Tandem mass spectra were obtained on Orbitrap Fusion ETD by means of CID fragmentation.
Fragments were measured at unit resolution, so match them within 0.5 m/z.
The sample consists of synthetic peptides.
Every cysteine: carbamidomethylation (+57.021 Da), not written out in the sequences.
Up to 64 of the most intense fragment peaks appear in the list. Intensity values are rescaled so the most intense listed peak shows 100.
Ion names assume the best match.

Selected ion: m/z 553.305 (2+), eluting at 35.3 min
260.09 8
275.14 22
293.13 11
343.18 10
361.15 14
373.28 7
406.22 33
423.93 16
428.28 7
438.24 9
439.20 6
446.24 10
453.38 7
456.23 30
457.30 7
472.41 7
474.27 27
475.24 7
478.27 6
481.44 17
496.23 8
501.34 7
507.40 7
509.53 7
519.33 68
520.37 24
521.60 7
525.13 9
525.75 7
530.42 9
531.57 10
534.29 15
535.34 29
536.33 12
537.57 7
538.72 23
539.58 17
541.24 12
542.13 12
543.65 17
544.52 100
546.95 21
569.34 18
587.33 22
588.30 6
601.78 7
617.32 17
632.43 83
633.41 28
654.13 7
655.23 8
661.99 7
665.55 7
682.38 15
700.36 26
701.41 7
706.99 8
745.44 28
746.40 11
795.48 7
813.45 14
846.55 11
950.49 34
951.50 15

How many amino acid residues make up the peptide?
10 amino acid residues.

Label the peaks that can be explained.
293.13 -> y2 +HH | 406.22 -> y3 +L | 519.33 -> y4 +L | 632.43 -> y5 +L | 745.44 -> y6 +L | 373.28 -> y6^2 | 846.55 -> y7 +T | 423.93 -> y7^2 | 481.44 -> y8^2 +D | 260.09 -> b3 +SGD | 361.15 -> b4 +T | 474.27 -> b5 +L | 587.33 -> b6 +L | 700.36 -> b7 +L | 813.45 -> b8 +L | 950.49 -> b9 +H | 275.14 -> y2-H2O | 501.34 -> y4-H2O | 343.18 -> b4-H2O | 456.23 -> b5-H2O | 569.34 -> b6-H2O | 682.38 -> b7-H2O | 795.48 -> b8-H2O | 446.24 -> a5 | 544.52 -> precursor-H2O^2 | 457.30 -> b5-H2O isotope | 475.24 -> b5 isotope | 520.37 -> y4 isotope | 588.30 -> b6 isotope | 633.41 -> y5 isotope | 701.41 -> b7 isotope | 746.40 -> y6 isotope | 951.50 -> b9 isotope

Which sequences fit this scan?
{"SGDTLLLLHH": "almost certain, 99%"}

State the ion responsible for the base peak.
m/z 544.52 represents precursor-H2O^2, namely the whole peptide after loss of water.

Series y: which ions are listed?
y2, y3, y4, y5, y6, y7 and y8.

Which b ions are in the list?
b3, b4, b5, b6, b7, b8 and b9.

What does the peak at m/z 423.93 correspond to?
m/z 423.93 is labelled y7^2, which refers to the last 7 residues (TLLLLHH), charge 2+.